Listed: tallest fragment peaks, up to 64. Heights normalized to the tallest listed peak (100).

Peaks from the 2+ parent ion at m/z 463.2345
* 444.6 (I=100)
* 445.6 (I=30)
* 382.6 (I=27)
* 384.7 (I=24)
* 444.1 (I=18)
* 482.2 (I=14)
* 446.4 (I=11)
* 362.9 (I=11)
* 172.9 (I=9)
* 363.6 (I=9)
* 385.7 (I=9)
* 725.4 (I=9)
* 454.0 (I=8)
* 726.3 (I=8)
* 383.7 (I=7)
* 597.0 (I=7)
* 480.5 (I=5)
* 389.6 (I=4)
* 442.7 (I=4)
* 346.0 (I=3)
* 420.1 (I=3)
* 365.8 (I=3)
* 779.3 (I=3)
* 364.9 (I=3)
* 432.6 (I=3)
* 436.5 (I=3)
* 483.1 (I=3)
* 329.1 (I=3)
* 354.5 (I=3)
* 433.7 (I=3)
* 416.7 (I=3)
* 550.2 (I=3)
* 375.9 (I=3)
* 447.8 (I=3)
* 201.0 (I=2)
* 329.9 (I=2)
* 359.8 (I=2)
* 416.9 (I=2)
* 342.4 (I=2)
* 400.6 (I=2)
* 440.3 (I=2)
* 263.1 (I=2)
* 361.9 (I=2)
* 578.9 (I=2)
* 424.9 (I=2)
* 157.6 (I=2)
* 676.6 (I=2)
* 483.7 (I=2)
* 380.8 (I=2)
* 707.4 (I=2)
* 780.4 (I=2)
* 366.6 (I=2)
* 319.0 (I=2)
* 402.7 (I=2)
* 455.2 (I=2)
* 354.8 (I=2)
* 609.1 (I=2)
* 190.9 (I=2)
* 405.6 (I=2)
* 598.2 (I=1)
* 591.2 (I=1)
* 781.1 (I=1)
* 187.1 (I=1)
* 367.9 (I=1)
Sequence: SLKDYGDK
How sure: high
Lower-ranked matches: none in contention
Modified residues: none
Chemical formula: C40H64N10O15
Monoisotopic mass: 924.4553 Da
Error: -0.9 ppm
Explained intensity: 20%
Backbone bonds with an ion: 4 of 7
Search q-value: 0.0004
Peak assignments:
  482.2 y4
  725.4 y6
  362.9 y6^2
  201.0 b2
  329.1 b3
  444.1 b4
  779.3 b7
  172.9 a2
  454.0 parent-18^2
  483.1 y4 iso1
  780.4 b7 iso1

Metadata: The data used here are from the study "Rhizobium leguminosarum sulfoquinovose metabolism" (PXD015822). Species sampled: Rhizobium cf. leguminosarum. Whole-cell lysates in SDS buffer, acetone precipitation, urea/thiourea resuspension, TCEP reduction, chloroacetamide alkylation, overnight trypsin digestion, C18 StageTip cleanup; label-free DDA on LTQ Orbitrap Elite. Sample details: material: whole cell lysate; treatment: sulfoquinovose. Digestion of the proteins employed trypsin. Acquisition: CID on LTQ Orbitrap Elite. Fragment tolerance: 0.5 m/z.